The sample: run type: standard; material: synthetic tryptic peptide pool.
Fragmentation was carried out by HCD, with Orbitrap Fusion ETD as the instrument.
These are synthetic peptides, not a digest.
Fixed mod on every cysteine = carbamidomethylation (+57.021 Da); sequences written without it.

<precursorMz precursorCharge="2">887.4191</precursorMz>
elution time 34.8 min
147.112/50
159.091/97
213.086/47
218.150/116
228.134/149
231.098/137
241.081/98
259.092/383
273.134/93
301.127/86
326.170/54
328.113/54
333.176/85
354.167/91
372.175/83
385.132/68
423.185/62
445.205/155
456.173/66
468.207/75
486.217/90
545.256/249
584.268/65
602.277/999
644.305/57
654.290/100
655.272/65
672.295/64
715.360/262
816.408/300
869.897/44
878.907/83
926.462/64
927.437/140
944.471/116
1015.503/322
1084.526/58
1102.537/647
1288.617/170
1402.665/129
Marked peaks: 602.277 y6 | 1102.537 y11 | 259.092 b2 | 1015.503 y10 | 816.408 y8 | 715.360 y7 | 545.256 y5 | 1288.617 y12 | 228.134 int IN | 927.437 y9-NH3 | 231.098 a2 | 1402.665 y13 | 944.471 y9 | 218.150 y2 | 654.290 b5-H2O | 241.081 b2-H2O | 159.091 immonium W | 273.134 int NW-CO | 354.167 b3-H2O | 486.217 b4 | 301.127 int NW | 333.176 y3 | 878.907 parent-NH3²⁺ | 372.175 b3 | 468.207 b4-H2O | 385.132 int GPDD | 584.268 y6-H2O | 655.272 b5-NH3 | 672.295 b5 | 926.462 y9-H2O | 1084.526 y11-H2O | 644.305 a5 | 328.113 int PDD | 147.112 y1 | 213.086 int PD
Candidate: EEINWSAQTIGPDDAK [99%]
Explained intensity: 94%
Stretches of unproven order: P12-D13